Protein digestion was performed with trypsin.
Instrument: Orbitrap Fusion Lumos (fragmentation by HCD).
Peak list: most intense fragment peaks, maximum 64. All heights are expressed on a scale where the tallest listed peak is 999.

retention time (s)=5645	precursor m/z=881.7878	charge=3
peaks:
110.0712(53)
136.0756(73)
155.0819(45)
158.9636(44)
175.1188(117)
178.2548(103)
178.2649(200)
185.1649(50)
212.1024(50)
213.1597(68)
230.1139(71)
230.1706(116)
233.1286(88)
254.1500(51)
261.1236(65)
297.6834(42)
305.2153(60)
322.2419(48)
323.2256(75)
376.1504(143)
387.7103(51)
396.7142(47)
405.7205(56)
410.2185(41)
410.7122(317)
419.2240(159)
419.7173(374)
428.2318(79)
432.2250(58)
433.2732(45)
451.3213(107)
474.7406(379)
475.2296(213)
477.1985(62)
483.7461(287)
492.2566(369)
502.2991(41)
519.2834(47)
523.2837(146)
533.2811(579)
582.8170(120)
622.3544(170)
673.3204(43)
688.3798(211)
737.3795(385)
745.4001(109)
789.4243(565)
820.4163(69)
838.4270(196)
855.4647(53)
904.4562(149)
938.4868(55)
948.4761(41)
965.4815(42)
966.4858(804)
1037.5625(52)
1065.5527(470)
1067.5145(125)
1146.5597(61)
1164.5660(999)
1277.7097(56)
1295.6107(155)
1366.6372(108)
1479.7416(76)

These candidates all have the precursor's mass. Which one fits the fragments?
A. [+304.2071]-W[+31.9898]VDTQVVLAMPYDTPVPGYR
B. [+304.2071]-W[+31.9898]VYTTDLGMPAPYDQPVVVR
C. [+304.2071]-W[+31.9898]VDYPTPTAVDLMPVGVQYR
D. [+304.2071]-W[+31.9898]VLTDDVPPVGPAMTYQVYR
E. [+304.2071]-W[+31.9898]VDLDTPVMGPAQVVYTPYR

It is A, [+304.2071]-W[+31.9898]VDTQVVLAMPYDTPVPGYR.

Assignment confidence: 90%
Labelled peaks: 136.08 imm. Y; 155.08 internal-PG; 175.12 y1+; 185.16 internal-VL-CO; 212.10 internal-TQ-H2O; 213.16 internal-VL; 230.11 internal-TQ; 233.13 internal-PY-CO; 254.15 internal-VPG; 261.12 internal-PY; 305.22 cleaved tag; 376.15 internal-PYD; 475.23 y4-NH3+; 477.20 internal-PYDT; 492.26 y4+; 523.28 b1+; 622.35 b2+; 673.32 internal-PYDTPV; 688.38 y6+; 737.38 b3+; 789.42 y7+; 820.42 b4-H2O+; 838.43 b4+; 904.46 y8+; 938.49 a5+; 948.48 b5-H2O+; 966.49 b5+; 1037.56 a6+; 1065.55 b6+; 1067.51 y9+; 1146.56 y10-H2O+; 1164.57 y10+; 1277.71 b8+; 1295.61 y11+; 1366.64 y12+; 1479.74 y13+